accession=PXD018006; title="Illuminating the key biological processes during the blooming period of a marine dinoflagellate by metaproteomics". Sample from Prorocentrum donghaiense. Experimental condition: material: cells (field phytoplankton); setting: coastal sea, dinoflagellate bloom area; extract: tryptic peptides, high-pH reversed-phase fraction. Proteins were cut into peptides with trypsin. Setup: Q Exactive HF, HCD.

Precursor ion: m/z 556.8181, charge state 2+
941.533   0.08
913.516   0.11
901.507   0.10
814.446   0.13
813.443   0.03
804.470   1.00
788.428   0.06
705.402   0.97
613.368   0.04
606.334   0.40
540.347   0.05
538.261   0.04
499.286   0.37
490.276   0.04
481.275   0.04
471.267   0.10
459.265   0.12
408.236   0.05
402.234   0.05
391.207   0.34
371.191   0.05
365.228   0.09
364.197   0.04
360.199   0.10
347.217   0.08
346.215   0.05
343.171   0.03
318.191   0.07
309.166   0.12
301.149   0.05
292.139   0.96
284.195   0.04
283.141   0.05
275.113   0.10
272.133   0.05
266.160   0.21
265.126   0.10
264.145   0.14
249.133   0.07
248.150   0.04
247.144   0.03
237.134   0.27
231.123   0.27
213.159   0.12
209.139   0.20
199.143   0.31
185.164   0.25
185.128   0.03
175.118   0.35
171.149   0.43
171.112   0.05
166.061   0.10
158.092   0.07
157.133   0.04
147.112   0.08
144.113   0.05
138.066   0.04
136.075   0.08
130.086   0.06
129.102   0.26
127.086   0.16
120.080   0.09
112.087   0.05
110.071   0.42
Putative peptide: K[Carbamyl]HVVFVANR
How sure: weak
Not ruled out: [Carbamyl]-KHVVFVANR (weak)
Too few site-determining ions to place the modification firmly.
From protein: 40S ribosomal protein S7 (PCOR1329_LOCUS21439, A0ABN9RNP8)
Precursor neutral mass: 1111.622 Da
Identified fragments under the best match:
- imm. H, 110.071
- imm. R-NH3, 112.087
- imm. F, 120.080
- a1, 144.113
- y1-NH3, 158.092
- VA internal, 171.112
- VV-CO internal, 171.149
- y1, 175.118
- VV internal, 199.143
- HV-CO internal, 209.139
- HV internal, 237.134
- VF internal, 247.144
- y2-NH3, 272.133
- b2-NH3, 292.139
- b2, 309.166
- y3-NH3, 343.171
- y3, 360.199
- b3-NH3, 391.207
- b3, 408.236
- y4, 459.265
- y8++, 471.267
- b4-NH3, 490.276
- y5, 606.334
- y6, 705.402
- y7, 804.470
- y8, 941.533